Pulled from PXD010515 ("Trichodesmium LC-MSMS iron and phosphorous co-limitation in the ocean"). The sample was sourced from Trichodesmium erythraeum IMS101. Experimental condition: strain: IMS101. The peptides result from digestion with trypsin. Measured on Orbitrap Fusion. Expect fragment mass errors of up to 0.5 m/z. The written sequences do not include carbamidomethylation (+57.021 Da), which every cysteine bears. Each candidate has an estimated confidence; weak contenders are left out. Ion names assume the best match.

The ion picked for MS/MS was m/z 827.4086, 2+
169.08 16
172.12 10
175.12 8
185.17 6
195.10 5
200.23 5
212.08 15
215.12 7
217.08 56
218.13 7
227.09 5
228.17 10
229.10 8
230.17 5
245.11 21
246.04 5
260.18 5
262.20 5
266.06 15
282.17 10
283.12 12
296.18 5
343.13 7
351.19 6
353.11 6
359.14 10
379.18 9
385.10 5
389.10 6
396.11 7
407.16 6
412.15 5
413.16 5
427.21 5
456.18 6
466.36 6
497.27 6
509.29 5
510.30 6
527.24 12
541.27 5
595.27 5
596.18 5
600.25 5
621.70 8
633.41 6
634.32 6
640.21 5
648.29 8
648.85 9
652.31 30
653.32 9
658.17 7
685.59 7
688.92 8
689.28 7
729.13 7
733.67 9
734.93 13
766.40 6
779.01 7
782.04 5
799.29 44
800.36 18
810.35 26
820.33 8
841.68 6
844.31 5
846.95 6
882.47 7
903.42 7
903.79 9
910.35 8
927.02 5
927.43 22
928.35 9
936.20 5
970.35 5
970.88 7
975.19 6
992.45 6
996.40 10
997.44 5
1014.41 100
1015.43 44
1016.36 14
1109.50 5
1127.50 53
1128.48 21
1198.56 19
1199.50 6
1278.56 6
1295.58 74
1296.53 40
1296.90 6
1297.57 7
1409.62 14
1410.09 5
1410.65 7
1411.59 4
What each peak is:
175.12: y_1+ +R
262.20: y_2+ +S
595.27: y_5+ +TTM
652.31: y_6+ +G
799.29: y_7+ +F
927.43: y_8+ +Q
1014.41: y_9+ +S
1127.50: y_10+ +L
1198.56: y_11+ +A
1295.58: y_12+ +P
648.29: y_12++
1409.62: y_13+ +N
245.11: b_2+ +MI
359.14: b_3+ +N
456.18: b_4+ +P
527.24: b_5+ +A
910.35: y_8-NH3+
996.40: y_9-H2O+
1109.50: y_10-H2O+
1278.56: y_12-NH3+
227.09: b_2-H2O+
509.29: b_5-H2O+
510.30: b_5-NH3+
217.08: a_2+
653.32: y_6+ isotope
800.36: y_7+ isotope
928.35: y_8+ isotope
1015.43: y_9+ isotope
1128.48: y_10+ isotope
1199.50: y_11+ isotope
1296.53: y_12+ isotope
Candidates:
1) MINPALSQFGTTMSR 99%
Precursor mass error: +0.7 ppm
Intensity explained: 57%
Backbone bonds with an ion: 11 of 14
Protein match: Aminotransferase (Tery_3688, Q10YC5)
Protein positions: 1-15
Neutral mass: 1652.803 Da
Order not shown by the fragments: M1-I2, T11-M13